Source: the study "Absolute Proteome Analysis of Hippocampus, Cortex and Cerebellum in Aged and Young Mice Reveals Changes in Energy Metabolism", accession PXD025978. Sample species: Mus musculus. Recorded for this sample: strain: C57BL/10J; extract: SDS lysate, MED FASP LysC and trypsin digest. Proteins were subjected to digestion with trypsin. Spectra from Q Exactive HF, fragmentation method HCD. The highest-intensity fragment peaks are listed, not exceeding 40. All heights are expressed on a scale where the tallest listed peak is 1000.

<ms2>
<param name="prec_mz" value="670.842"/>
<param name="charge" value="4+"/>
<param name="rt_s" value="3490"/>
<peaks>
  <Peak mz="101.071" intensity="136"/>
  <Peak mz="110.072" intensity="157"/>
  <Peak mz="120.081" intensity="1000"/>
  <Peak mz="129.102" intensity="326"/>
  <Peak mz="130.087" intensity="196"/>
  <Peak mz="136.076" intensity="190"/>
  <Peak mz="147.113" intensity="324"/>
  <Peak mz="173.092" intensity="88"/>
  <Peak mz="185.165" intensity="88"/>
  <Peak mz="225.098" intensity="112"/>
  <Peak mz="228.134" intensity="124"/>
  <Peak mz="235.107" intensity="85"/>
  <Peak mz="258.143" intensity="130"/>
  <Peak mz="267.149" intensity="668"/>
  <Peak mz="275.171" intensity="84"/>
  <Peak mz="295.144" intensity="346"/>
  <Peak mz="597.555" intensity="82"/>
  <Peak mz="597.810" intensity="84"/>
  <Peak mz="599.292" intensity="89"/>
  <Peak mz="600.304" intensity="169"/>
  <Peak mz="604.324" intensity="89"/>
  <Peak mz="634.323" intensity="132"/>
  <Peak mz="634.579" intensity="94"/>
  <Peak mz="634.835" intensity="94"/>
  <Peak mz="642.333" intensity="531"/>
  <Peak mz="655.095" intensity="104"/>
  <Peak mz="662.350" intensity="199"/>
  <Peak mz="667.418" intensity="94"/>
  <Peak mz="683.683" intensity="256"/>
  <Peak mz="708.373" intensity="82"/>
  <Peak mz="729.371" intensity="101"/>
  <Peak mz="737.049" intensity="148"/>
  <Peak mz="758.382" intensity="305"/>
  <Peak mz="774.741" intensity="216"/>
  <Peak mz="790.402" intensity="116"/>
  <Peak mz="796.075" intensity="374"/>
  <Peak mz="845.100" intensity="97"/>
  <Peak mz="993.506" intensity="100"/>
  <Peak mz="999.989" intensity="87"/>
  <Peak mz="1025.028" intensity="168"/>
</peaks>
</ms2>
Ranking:
* FFLSHPSYRHLADRM(ox)GTPYLQK	fairly high
Modifications: oxidation on M15
Molecular formula: C123H182N34O32S
Share of listed intensity explained: 63%
Assignments:
147.11 → y1
275.17 → y2
1025.03 → y17²⁺
683.68 → y17³⁺
758.38 → y19³⁺
796.08 → y20³⁺
845.10 → y21³⁺
295.14 → b2
729.37 → b6
129.10 → y1-H2O
130.09 → y1-NH3
258.14 → y2-NH3
267.15 → a2
225.10 → int SH
101.07 → immonium Q
110.07 → immonium H
120.08 → immonium F
136.08 → immonium Y